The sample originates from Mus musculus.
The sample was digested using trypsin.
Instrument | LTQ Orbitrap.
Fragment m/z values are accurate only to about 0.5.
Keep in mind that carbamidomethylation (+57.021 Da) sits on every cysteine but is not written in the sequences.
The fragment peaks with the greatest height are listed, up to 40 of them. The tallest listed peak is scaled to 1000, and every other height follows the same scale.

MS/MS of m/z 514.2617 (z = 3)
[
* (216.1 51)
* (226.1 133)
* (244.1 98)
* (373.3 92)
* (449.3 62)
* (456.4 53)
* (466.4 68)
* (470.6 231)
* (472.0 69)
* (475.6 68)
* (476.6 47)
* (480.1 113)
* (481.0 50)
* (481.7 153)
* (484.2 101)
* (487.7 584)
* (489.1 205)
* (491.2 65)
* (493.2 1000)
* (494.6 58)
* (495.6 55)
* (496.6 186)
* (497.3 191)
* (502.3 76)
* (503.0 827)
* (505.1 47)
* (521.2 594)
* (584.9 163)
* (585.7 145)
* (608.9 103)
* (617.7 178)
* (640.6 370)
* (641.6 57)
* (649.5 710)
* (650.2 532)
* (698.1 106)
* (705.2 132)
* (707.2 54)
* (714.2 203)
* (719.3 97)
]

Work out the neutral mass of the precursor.
1539.763 Da, obtained as 3 × (m/z − 1.00728).

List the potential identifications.
NEEKPVQM[Oxidation]M[Oxidation]FKK
Chance of being right: 99%

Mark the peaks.
216.1 = a2, 226.1 = b2-H2O, 244.1 = b2, 373.3 = b3, 484.2 = b4-NH3, 521.2 = y8++, 584.9 = y9++, 649.5 = y10++, 698.1 = b11++, 714.2 = y11++

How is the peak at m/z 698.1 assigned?
Assignment for m/z 698.1: b11++, i.e. the first 11 residues (NEEKPVQMMFK), charge 2+.

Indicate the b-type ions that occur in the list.
b2, b3 and b11.

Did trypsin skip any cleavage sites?
The sequence shows 1: after K11.